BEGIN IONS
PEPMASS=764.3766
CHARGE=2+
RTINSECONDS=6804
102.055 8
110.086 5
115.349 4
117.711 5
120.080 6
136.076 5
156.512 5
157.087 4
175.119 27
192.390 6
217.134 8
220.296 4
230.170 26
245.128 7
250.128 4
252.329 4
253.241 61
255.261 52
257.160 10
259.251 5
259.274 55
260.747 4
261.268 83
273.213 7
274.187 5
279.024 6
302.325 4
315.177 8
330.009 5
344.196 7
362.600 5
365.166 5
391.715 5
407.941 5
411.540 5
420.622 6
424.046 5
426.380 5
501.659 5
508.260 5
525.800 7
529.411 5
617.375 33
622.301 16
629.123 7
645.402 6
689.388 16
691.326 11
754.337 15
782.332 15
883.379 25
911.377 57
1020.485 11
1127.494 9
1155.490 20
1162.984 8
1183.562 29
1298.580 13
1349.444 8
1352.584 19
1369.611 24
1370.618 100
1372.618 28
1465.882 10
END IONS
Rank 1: [TMT6plex]-DYNC[Carbamidomethyl]EPFVVR [0.99]
Modifications: a TMT 6/10/11-plex tag on the N-terminus and carbamidomethylation on C4
Calculated monoisotopic mass: 1526.7391 Da
Error: -0.3 ppm
Matched intensity: 34%
Backbone bonds with an ion: 8 of 9
Observed mass: 1526.739 Da
Identified fragments: 175.12 [y1], 274.19 [y2], 617.38 [y5], 1020.49 [y8], 1183.56 [y9], 508.26 [b2], 622.30 [b3], 782.33 [b4], 911.38 [b5], 1155.49 [b7], 257.16 [y2-NH3], 754.34 [a4], 883.38 [a5], 1127.49 [a7], 344.20 [internal PFV], 102.06 [imm E], 120.08 [imm F], 136.08 [imm Y], 230.17 [whole tag]

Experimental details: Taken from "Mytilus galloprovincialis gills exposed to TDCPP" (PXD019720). Origin (species): Mytilus galloprovincialis. Proteolysis: trypsin. MS used: LTQ Orbitrap Elite.